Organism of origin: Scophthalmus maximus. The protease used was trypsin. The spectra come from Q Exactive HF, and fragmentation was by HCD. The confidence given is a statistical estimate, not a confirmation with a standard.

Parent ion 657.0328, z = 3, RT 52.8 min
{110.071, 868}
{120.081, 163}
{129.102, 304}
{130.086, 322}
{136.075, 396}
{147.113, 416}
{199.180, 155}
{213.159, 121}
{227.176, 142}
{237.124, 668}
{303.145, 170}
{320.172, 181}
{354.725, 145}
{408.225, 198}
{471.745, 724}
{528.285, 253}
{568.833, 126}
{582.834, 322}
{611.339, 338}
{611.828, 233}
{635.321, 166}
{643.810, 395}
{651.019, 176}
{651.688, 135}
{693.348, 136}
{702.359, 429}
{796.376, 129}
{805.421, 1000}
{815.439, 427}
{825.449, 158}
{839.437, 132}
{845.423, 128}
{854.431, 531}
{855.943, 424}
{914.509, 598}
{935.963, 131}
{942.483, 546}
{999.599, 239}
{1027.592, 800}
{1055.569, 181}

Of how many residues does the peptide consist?
A total of 17 residues.

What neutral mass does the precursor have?
1968.077 Da; that is (m/z − 1.00728) times 3.

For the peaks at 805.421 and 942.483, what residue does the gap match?
The difference is 137.062, which corresponds to histidine (H), residue mass 137.059.

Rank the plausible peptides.
YRPGLDLVLHGITC(cam)NIK (confidence 90%)

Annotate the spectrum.
  110.071 immonium H
  129.102 y1-H2O
  130.086 y1-NH3
  136.075 immonium Y
  147.113 y1
  213.159 internal LV
  303.145 b2-NH3
  320.172 b2
  408.225 b7(2+)
  471.745 y8(2+)
  528.285 y9(2+)
  582.834 b10(2+)
  611.339 b11(2+)
  635.321 y5
  651.019 p-H2O(3+)
  702.359 b6
  805.421 y7
  815.439 b7
  825.449 y15(2+)
  914.509 b8
  942.483 y8
  999.599 a9
  1027.592 b9
  1055.569 y9

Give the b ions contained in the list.
b2, b6, b7, b8, b9, b10 and b11.

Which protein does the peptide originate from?
Canalicular multispecific organic anion transporter 1 (abcc2, A0A8D2ZQ10), residues 1330 to 1346; number of other genes with the same peptide: 1.